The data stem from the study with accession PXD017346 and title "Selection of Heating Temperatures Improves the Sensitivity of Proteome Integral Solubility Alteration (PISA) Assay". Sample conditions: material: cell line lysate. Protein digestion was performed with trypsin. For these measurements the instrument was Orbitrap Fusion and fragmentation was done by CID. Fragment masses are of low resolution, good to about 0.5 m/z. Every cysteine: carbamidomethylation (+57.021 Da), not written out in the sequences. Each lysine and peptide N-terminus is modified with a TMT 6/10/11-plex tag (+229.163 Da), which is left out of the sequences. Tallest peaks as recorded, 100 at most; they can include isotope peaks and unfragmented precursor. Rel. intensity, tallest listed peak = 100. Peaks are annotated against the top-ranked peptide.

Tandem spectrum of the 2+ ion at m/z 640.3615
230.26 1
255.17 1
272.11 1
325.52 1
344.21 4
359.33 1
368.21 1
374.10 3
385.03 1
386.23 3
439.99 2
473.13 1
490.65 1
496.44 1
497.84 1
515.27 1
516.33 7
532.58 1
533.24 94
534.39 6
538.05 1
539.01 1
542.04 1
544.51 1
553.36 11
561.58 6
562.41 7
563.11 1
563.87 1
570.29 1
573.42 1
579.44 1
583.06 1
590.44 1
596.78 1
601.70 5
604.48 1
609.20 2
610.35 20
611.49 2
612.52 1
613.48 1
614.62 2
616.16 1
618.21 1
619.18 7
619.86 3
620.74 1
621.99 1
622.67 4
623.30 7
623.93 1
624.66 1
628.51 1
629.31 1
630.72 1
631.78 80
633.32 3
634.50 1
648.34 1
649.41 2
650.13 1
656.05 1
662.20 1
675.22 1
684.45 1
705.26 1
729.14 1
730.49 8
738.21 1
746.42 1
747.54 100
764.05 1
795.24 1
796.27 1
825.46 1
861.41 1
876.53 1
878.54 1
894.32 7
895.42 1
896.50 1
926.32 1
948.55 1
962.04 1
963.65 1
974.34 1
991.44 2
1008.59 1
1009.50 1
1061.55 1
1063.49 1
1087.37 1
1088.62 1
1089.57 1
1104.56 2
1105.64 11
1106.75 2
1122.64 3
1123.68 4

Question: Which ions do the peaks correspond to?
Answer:
533.24: y4
894.32: y7 +VFD
386.23: b1 +R
747.54: b4 +VFD
1105.64: b7 +MLN
553.36: b7++
516.33: y4-NH3
730.49: b4-NH3
631.78: prec-H2O++
534.39: y4 M+1
895.42: y7 M+1
1106.75: b7 M+1

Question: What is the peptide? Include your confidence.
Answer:
- RVFDMLNR - very strong